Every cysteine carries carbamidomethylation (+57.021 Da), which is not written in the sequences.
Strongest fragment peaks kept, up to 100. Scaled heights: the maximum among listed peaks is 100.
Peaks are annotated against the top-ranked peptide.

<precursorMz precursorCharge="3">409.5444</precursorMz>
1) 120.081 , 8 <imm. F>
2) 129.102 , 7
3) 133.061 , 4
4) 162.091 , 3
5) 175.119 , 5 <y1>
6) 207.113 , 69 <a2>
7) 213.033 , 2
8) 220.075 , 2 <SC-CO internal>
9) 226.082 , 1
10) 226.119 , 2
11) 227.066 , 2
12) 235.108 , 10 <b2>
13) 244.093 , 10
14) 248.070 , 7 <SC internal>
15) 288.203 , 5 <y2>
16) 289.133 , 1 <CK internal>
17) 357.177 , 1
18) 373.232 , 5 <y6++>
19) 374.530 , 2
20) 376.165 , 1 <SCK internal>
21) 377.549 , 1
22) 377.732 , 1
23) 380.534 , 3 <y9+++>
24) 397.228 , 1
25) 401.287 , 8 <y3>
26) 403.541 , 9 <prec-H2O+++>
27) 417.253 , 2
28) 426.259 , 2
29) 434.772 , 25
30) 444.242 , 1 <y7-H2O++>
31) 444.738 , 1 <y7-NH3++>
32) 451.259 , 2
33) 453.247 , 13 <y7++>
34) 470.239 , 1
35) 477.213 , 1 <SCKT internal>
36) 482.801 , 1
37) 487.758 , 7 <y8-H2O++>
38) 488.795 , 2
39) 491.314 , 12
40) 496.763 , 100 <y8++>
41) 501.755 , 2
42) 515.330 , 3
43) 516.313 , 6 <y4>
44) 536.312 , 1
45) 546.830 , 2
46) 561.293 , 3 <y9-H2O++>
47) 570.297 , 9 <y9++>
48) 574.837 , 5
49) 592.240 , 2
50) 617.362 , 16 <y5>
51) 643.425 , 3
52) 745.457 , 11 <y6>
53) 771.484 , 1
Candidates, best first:
* SFSCKTDLIR [confident]
Molecular formula: C52H87N15O17S
Precursor mass error: -0.9 ppm
Bond coverage: 9 of 9
Precursor neutral mass: 1225.611 Da

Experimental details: Recorded for this sample: run type: standard. The experiment used HCD for fragmentation. Material: synthetic peptides.